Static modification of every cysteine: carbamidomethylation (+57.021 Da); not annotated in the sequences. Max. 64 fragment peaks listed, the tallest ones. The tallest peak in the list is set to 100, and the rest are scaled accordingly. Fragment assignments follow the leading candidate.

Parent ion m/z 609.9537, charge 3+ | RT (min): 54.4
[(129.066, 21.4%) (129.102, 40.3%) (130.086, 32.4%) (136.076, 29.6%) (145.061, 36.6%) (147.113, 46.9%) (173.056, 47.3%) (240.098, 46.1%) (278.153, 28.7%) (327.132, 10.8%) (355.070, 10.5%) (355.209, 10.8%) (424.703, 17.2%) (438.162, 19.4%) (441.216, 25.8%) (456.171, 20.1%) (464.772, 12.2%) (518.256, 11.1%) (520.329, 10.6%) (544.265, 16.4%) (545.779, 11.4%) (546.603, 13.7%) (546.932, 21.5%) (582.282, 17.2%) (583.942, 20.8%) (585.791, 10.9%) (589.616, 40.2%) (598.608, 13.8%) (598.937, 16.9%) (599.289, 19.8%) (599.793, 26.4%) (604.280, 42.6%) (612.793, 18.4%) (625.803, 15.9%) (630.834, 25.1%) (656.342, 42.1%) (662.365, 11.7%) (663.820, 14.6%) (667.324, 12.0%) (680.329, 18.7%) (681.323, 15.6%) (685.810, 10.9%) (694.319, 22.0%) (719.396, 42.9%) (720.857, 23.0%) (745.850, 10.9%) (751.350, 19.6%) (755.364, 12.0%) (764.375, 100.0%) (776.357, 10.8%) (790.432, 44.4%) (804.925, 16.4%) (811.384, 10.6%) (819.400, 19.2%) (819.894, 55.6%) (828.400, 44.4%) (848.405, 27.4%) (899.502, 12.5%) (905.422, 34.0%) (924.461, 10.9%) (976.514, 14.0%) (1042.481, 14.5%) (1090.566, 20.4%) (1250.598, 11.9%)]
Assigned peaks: y1 = 147.11 | y2 = 278.15 | y3 = 441.22 | y4 = 604.28 | y5 = 751.35 | y6 = 848.41 | y6++ = 424.70 | y7 = 905.42 | y8 = 1042.48 | y9++ = 599.79 | y10++ = 656.34 | y11++ = 720.86 | y12++ = 764.38 | y13++ = 828.40 | b1 = 173.06 | b10++ = 612.79 | b11++ = 694.32 | y1-H2O = 129.10 | y1-NH3 = 130.09 | y12-H2O++ = 755.36 | y13-H2O++ = 819.40 | y13-NH3++ = 819.89 | b11-NH3++ = 685.81 | a1 = 145.06 | internal YY = 327.13 | imm Y = 136.08
Possible peptides: {"(carb)-EQSELRHGPFYYMK": "firm"}
Formula: C82H118N22O24S; Calculated mass: 1826.8410 Da; Source protein: MYND-type zinc finger-containing chromatin reader ZMYND8 (ZMYND8, Q9ULU4); Organism: Homo sapiens; Order not fixed by the main ion series: none

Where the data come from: The sample material stems from Homo sapiens. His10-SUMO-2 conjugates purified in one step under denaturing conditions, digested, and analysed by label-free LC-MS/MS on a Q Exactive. Recorded for this sample: strain: U2OS; treatment: hydroxyurea; time: 24 h; extract: His10-SUMO-2 conjugate purification (denaturing). Digestion protease: trypsin. The technique used to fragment the peptides was HCD.